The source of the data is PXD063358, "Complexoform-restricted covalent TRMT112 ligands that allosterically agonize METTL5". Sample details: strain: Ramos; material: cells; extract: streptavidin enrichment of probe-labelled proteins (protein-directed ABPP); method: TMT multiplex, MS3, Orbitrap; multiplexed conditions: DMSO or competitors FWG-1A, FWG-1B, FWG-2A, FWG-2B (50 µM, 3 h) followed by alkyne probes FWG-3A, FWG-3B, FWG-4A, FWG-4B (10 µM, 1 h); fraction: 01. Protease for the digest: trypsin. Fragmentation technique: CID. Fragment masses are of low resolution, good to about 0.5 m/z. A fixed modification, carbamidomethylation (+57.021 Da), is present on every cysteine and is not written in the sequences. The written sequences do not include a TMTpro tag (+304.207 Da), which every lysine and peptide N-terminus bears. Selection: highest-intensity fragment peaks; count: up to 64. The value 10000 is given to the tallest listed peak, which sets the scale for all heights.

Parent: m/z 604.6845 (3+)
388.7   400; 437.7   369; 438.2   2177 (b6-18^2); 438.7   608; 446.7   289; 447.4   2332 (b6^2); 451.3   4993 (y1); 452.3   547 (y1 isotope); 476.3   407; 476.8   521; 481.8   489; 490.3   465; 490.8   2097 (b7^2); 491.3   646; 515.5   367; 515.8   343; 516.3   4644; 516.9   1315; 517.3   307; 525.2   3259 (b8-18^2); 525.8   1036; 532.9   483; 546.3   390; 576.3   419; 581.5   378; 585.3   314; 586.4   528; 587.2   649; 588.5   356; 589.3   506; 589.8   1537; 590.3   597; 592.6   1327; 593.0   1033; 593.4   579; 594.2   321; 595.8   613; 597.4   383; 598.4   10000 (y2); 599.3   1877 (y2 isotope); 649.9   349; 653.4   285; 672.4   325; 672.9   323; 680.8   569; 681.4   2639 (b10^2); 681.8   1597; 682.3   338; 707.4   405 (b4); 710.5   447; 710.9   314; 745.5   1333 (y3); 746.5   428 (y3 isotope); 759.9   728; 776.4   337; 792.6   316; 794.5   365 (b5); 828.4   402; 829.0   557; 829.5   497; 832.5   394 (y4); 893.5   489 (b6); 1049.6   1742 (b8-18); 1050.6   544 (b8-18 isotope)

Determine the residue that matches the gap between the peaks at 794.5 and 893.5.
Subtraction gives 99.0, which matches the residue mass of valine (V) (99.1).

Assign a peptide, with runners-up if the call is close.
TSTLSVSSFFK (prob. 99%)